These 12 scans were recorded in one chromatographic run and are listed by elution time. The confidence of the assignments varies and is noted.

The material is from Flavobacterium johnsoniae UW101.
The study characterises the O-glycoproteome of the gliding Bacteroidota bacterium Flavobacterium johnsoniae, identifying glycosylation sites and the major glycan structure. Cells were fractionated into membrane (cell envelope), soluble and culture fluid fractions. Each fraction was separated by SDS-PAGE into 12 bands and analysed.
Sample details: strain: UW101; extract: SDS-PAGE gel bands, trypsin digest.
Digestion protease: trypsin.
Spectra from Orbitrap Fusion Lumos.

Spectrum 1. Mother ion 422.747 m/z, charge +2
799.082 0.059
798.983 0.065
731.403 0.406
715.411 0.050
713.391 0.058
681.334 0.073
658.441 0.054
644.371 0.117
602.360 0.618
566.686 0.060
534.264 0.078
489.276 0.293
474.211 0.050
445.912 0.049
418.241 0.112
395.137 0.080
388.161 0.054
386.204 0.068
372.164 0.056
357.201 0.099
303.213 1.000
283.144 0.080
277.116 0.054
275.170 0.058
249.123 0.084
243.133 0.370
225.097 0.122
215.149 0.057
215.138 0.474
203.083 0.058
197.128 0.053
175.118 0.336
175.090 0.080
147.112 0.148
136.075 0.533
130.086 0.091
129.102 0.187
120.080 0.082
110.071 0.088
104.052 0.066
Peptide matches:
- IEIADKR, 99%
Molecular formula: C36H65N11O12
Bonds covered: 6 of 6
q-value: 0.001
Precursor neutral mass: 843.479 Da
Residues whose order the peaks leave open: none
Labelled peaks: 175.12 y1, 215.14 a2, 243.13 b2, 303.21 y2, 357.20 y6-H2O^2, 418.24 y3, 489.28 y4, 602.36 y5, 713.39 y6-H2O, 731.40 y6

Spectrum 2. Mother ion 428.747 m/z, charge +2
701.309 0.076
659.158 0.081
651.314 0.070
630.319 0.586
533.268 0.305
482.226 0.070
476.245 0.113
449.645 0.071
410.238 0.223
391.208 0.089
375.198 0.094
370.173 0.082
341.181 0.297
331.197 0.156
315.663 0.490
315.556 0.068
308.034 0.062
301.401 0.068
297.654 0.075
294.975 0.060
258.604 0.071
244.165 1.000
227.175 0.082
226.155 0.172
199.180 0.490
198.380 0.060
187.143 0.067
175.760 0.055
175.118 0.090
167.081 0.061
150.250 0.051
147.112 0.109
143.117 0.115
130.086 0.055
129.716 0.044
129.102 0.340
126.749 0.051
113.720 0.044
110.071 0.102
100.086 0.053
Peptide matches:
- LIPGTNGGK, 99%
Molecular formula: C37H65N11O12
Bonds covered: 5 of 8
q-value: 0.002
Precursor neutral mass: 855.479 Da
Residues whose order the peaks leave open: N6-G8
Labelled peaks: 129.10 y1-H2O, 130.09 y1-NH3, 147.11 y1, 199.18 a2, 227.18 b2, 315.66 y7^2, 370.17 internal PGTN, 375.20 y4, 476.25 y5, 533.27 y6, 630.32 y7

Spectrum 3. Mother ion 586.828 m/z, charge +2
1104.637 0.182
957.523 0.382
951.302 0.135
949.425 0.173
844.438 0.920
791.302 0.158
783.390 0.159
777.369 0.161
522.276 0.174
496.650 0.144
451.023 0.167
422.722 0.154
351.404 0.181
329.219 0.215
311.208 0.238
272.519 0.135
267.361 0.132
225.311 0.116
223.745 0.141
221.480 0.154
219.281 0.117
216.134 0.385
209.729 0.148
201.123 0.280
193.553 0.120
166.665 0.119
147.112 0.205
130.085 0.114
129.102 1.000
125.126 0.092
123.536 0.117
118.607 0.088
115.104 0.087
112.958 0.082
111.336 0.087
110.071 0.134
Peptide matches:
- SKLPLQEETK, 90%
Molecular formula: C51H89N13O18
Bonds covered: 3 of 9
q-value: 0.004
Precursor neutral mass: 1171.641 Da
Residues whose order the peaks leave open: S1-K2, P4-T9
Labelled peaks: 129.10 y1-H2O, 130.09 y1-NH3, 147.11 y1, 216.13 b2, 311.21 b3-H2O, 329.22 b3, 422.72 y7^2, 844.44 y7, 957.52 y8

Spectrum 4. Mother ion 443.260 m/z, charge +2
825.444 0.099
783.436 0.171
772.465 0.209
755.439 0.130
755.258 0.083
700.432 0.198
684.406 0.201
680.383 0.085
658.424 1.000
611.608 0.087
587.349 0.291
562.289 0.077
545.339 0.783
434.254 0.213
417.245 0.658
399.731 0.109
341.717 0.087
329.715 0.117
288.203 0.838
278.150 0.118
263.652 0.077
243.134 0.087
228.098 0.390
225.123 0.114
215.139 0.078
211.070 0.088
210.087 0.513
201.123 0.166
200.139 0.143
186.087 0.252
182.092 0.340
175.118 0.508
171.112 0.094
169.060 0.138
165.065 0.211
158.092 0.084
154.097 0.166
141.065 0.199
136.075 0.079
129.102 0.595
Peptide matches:
- [+42.0106]-ANLKEIR, 99%
Molecular formula: C38H68N12O12
Bonds covered: 6 of 6
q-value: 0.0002
Precursor neutral mass: 884.505 Da
Residues whose order the peaks leave open: none
Labelled peaks: 158.09 y1-NH3, 175.12 y1, 210.09 b2-H2O, 211.07 b2-NH3, 215.14 internal EI-CO, 225.12 internal EI-H2O, 228.10 b2, 243.13 internal EI, 288.20 y2, 329.72 y5^2, 417.25 y3, 434.25 parent-H2O^2, 545.34 y4, 658.42 y5, 755.44 y6-NH3, 772.47 y6

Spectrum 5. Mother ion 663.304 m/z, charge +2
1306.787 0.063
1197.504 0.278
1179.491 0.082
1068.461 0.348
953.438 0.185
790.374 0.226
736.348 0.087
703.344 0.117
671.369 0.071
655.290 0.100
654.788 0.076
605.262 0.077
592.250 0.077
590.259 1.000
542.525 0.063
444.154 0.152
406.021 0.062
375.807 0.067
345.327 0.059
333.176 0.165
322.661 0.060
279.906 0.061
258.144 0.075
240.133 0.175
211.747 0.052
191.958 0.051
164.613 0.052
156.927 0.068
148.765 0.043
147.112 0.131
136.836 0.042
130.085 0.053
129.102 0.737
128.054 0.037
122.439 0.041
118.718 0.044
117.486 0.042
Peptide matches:
- KEDYSLPC[+57.0215]GEK, 99%
Molecular formula: C56H88N14O21S
Bonds covered: 8 of 10
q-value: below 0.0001
Precursor neutral mass: 1324.593 Da
Residues whose order the peaks leave open: P7-C8, G9-E10
Labelled peaks: 129.10 y1-H2O, 130.09 y1-NH3, 147.11 y1, 240.13 b2-H2O, 258.14 b2, 333.18 y3, 444.15 internal PC[+57.0215]GE, 590.26 y5, 654.79 parent-NH3^2, 655.29 parent-NH3^2+i, 703.34 y6, 736.35 b6, 790.37 y7, 953.44 y8, 1068.46 y9, 1179.49 b10, 1197.50 y10

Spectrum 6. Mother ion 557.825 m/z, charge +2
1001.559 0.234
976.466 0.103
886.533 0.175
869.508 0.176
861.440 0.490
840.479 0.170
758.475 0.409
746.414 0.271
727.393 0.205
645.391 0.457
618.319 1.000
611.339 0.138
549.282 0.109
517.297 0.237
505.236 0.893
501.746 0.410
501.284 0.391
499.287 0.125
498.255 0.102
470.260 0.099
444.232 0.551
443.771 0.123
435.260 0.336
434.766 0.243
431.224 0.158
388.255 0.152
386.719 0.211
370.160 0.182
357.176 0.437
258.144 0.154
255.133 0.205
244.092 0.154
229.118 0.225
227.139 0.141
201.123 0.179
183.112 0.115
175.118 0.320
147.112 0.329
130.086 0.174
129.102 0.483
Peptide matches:
- LDQLKELQK, 99%
Molecular formula: C49H87N13O16
Bonds covered: 8 of 8
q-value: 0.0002
Precursor neutral mass: 1113.635 Da
Residues whose order the peaks leave open: none
Labelled peaks: 129.10 y1-H2O, 130.09 y1-NH3, 147.11 y1, 201.12 a2, 229.12 b2, 244.09 internal DQ, 258.14 y2-NH3, 357.18 b3, 388.26 y3, 434.77 y7-H2O^2, 435.26 y7-NH3^2, 443.77 y7^2, 470.26 b4, 499.29 y4-H2O, 501.28 y8^2, 517.30 y4, 645.39 y5, 727.39 b6, 758.48 y6, 840.48 b7, 869.51 y7-NH3, 886.53 y7, 1001.56 y8

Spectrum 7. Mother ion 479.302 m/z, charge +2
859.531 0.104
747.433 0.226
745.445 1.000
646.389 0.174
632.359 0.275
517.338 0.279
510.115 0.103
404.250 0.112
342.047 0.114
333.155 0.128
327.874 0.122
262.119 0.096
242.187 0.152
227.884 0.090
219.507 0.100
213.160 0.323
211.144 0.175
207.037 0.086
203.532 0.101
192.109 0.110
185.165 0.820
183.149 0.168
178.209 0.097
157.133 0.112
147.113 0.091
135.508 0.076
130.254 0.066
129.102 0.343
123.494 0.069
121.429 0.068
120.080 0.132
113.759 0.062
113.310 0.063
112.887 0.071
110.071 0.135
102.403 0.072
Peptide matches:
- VILDLKEK, 98%
Molecular formula: C44H80N10O13
Bonds covered: 5 of 7
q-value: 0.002
Precursor neutral mass: 956.589 Da
Residues whose order the peaks leave open: V1-I2, K6-E7
Labelled peaks: 129.10 y1-H2O, 147.11 y1, 185.17 a2, 213.16 b2, 242.19 internal LK, 404.25 y3, 517.34 y4, 632.36 y5, 745.45 y6

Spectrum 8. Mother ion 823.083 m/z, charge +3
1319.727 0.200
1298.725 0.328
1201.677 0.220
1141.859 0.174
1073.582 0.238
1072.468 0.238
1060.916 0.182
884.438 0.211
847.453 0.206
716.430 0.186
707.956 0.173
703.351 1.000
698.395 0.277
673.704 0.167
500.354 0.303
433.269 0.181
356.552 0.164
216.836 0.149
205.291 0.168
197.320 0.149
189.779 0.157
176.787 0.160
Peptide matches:
- YLNHNETEAPPKVEETDIVLR, 90%
Molecular formula: C108H171N29O37
Bonds covered: 6 of 20
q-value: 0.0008
Precursor neutral mass: 2466.227 Da
Residues whose order the peaks leave open: Y1-A9, V13-E15, T16-D17, I18-R21
Labelled peaks: 500.35 y4, 698.40 y12^2, 716.43 y6, 1072.47 b9, 1073.58 y9, 1201.68 y10, 1298.73 y11

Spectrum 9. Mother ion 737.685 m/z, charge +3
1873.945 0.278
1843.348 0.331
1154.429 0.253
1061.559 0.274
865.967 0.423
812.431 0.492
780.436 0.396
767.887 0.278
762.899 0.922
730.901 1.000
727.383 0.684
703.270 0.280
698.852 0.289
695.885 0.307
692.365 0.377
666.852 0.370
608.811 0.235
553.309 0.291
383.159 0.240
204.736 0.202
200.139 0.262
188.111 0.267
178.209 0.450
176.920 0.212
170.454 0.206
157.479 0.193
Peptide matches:
- GDDEGNVAAQLM[+15.9949]GIRDYSRK, 60%
- something unlisted, 40%
Precursor neutral mass: 2210.033 Da
Labelled peaks: 553.31 y4, 727.38 y12^2, 730.90 y13-CH4SO^2, 762.90 y13^2, 780.44 y14-CH4SO^2, 812.43 y14^2

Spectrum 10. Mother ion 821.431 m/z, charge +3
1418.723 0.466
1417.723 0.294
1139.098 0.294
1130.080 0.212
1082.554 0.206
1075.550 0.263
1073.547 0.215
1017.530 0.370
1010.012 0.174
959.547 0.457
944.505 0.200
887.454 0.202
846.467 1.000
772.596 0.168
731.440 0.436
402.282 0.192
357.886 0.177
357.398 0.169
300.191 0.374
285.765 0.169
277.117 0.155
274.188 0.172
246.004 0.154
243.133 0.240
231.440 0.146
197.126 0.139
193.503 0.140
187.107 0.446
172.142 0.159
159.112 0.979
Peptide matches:
- SVIEFLNNKSENQIDSLEVRK, 90%
Molecular formula: C106H176N30O37
Bonds covered: 9 of 20
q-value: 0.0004
Precursor neutral mass: 2461.271 Da
Residues whose order the peaks leave open: S1-V2, F5-L6, N7-K9, S10-Q13, S16-E18, V19-K21
Labelled peaks: 159.11 a2, 187.11 b2, 243.13 internal IE, 277.12 internal EF, 300.19 b3, 402.28 y3, 731.44 y6, 846.47 y7, 887.45 y15^2, 959.55 y8, 1017.53 y17^2, 1073.55 y18-NH3^2, 1130.08 y19-NH3^2, 1417.72 y12, 1418.72 y12+i

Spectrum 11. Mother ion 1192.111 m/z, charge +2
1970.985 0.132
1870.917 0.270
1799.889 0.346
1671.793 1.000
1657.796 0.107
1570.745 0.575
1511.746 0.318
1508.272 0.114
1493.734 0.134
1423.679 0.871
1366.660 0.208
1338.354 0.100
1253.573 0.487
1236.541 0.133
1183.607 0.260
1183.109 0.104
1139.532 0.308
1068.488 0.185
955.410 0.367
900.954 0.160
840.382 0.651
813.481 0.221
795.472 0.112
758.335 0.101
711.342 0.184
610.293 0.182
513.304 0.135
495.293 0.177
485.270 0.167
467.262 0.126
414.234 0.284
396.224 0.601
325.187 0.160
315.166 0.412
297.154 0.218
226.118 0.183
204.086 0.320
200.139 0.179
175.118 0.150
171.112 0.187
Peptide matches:
- VAVGSVAKTFGINALDETSGYQR, 99%
Molecular formula: C104H167N29O35
Bonds covered: 16 of 22
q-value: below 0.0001
Precursor neutral mass: 2382.207 Da
Residues whose order the peaks leave open: V1-A2, V3-S5, S19-Q22
Labelled peaks: 171.11 b2, 175.12 y1, 200.14 internal AK, 315.17 internal AVGS, 396.22 b5-H2O, 414.23 b5, 495.29 b6-H2O, 513.30 b6, 610.29 y5, 711.34 y6, 795.47 b9-H2O, 813.48 b9, 840.38 y7, 955.41 y8, 1068.49 y9, 1139.53 y10, 1183.11 parent-H2O^2, 1183.61 parent-NH3^2, 1236.54 y11-NH3, 1253.57 y11, 1366.66 y12, 1423.68 y13, 1570.75 y14, 1671.79 y15, 1799.89 y16, 1870.92 y17

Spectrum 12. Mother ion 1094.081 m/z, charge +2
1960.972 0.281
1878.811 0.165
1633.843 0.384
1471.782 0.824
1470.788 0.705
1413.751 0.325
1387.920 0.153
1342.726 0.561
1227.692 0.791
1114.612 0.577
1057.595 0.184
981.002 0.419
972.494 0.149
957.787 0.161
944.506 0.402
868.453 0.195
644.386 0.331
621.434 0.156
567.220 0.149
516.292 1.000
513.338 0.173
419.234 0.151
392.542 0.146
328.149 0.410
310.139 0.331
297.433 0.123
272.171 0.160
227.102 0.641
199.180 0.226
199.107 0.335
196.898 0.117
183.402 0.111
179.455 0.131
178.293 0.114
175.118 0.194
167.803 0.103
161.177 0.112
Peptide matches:
- ILPETYGADLGINWKPFPR, 99%
Molecular formula: C104H155N25O27
Bonds covered: 14 of 18
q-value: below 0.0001
Precursor neutral mass: 2186.147 Da
Residues whose order the peaks leave open: P3-T5, N13-W14
Labelled peaks: 175.12 y1, 199.11 internal PE-CO, 199.18 a2, 227.10 internal PE, 272.17 y2, 310.14 internal PET-H2O, 328.15 internal PET, 419.23 y3, 516.29 y4, 644.39 y5, 944.51 y7, 972.49 y17-NH3^2, 981.00 y17^2, 1057.60 y8, 1114.61 y9, 1227.69 y10, 1342.73 y11, 1413.75 y12, 1470.79 y13, 1471.78 y13+i, 1633.84 y14, 1960.97 y17